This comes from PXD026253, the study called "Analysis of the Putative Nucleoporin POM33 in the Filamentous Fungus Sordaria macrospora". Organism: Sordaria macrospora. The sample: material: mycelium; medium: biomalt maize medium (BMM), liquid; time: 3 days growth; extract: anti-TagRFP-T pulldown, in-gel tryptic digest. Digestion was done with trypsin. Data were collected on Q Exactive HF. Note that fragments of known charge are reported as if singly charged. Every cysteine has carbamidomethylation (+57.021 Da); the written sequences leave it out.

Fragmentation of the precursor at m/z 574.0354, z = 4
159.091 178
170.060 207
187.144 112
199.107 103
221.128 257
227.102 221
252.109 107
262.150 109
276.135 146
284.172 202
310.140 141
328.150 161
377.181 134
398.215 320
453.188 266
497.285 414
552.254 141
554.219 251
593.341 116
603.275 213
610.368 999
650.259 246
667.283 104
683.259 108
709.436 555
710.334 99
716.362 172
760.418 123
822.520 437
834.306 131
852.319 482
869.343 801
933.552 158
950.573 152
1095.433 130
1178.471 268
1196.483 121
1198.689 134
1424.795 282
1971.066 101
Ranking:
- WEHVDSDPETFQLVLVNHK (near certain, 99%)
Elemental formula: C104H153N27O32; Monoisotopic mass: 2292.1175 Da; Precursor mass error: -2.2 ppm; Explained intensity: 76%; Source protein: Yeast cell wall synthesis Kre9/Knh1-like N-terminal domain-containing protein (SMACR_01108, A0A8S8ZQT2); Residues: 39-57; Species: Sordaria macrospora; Precursor neutral mass: 2292.112 Da
Annotation:
m/z 159.091: imm(W)
m/z 199.107: int. PE-CO
m/z 227.102: int. PE
m/z 252.109: int. NH
m/z 276.135: int. FQ
m/z 284.172: y(2)
m/z 310.140: int. PET-H2O
m/z 328.150: int. PET
m/z 377.181: int. TFQ
m/z 398.215: y(3)
m/z 453.188: b(3)
m/z 497.285: y(4)
m/z 552.254: b(4)
m/z 593.341: y(5)-NH3
m/z 603.275: int. PETFQ
m/z 610.368: y(5)
m/z 667.283: b(5)
m/z 709.436: y(6)
m/z 716.362: int. PETFQL
m/z 822.520: y(7)
m/z 869.343: b(7)
m/z 933.552: y(8)-NH3
m/z 950.573: y(8)
m/z 1095.433: b(9)
m/z 1178.471: b(10)-H2O
m/z 1196.483: b(10)
m/z 1198.689: y(10)
m/z 1424.795: y(12)